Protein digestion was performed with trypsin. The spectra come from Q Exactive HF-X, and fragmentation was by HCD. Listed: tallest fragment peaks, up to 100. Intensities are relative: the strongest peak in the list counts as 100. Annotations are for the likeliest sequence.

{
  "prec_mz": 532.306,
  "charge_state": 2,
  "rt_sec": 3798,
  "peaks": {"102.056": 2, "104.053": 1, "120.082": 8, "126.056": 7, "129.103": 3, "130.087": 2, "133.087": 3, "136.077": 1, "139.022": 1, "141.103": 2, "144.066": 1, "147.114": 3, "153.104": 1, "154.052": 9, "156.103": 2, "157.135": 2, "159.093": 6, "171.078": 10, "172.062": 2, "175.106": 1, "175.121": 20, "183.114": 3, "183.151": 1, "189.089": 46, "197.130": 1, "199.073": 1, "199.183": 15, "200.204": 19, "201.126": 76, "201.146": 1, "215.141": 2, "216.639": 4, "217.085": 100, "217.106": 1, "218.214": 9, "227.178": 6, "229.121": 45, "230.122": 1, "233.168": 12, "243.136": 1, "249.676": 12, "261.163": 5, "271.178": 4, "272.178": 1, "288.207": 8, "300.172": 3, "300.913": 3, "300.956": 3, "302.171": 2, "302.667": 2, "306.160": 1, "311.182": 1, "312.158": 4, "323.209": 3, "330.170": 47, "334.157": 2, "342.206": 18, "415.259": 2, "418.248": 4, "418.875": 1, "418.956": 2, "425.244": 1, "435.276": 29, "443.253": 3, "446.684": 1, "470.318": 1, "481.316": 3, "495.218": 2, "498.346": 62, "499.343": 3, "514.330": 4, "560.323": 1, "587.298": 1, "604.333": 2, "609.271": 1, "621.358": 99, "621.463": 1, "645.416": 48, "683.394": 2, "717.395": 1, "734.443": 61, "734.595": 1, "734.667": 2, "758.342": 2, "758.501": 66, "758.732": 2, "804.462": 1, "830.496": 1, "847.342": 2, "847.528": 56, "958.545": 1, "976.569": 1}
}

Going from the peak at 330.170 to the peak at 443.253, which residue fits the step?
The two peaks differ by 113.083; this matches leucine or isoleucine (L/I), residue mass 113.084.

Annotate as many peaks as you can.
102.056 [Imm-E] | 120.082 [Imm-F] | 159.093 [Imm-W] | 175.121 [y1] | 189.089 [a2] | 199.073 [b2-H2O] | 199.183 [int(LL-CO)] | 215.141 [int(EL-CO)] | 217.085 [b2] | 227.178 [int(LL)] | 233.168 [int(FL-CO)] | 243.136 [int(EL)] | 261.163 [int(FL)] | 271.178 [y2-NH3] | 272.178 [int(LW-CO)] | 288.207 [y2] | 300.172 [int(LW)] | 302.171 [a3] | 302.667 [y4-NH3^2] | 311.182 [y4^2] | 312.158 [b3-H2O] | 330.170 [b3] | 334.157 [int(WF)] | 415.259 [a4] | 418.248 [y3-NH3] | 425.244 [b4-H2O] | 435.276 [y3] | 443.253 [b4] | 604.333 [y4-NH3] | 621.358 [y4] | 734.443 [y5] | 830.496 [y6-NH3] | 847.528 [y6] | 976.569 [y7]

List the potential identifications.
SELLWFLR, probability 0.99

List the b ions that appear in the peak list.
b2, b3 and b4.

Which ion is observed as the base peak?
The signal at m/z 217.085 is annotated b2: the first 2 residues (SE), charge 1+.

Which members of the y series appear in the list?
y1, y2, y3, y4, y5, y6 and y7.